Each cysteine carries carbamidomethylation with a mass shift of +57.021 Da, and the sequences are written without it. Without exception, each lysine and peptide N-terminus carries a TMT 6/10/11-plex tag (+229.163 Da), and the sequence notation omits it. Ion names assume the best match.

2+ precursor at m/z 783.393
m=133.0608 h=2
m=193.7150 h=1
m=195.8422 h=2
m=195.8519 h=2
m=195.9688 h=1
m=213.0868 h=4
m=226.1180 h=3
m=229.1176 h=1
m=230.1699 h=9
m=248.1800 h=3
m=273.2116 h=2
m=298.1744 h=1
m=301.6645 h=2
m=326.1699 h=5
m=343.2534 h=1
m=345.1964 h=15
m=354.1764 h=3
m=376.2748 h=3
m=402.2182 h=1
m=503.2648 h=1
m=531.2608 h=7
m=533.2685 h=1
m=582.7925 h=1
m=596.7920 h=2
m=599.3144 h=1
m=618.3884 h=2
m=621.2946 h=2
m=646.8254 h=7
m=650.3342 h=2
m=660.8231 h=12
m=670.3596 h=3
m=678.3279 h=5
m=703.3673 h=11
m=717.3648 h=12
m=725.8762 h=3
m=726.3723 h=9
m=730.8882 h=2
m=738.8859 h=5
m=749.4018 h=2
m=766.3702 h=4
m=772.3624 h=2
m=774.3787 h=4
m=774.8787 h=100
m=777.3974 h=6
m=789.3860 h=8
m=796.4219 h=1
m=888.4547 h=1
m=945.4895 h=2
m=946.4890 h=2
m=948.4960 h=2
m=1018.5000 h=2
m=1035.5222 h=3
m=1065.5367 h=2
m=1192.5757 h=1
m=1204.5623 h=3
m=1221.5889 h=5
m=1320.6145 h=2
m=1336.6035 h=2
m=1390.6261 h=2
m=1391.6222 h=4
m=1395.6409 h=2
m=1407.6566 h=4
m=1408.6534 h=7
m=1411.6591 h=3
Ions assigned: none
Best candidate: none found

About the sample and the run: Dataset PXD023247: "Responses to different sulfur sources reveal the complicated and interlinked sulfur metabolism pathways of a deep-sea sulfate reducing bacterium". The sample was sourced from Oceanidesulfovibrio marinus. Recorded for this sample: run type: fraction series; strain: CS1; material: cells. Digestion was done with trypsin. Run on Q Exactive Plus, fragmented with HCD.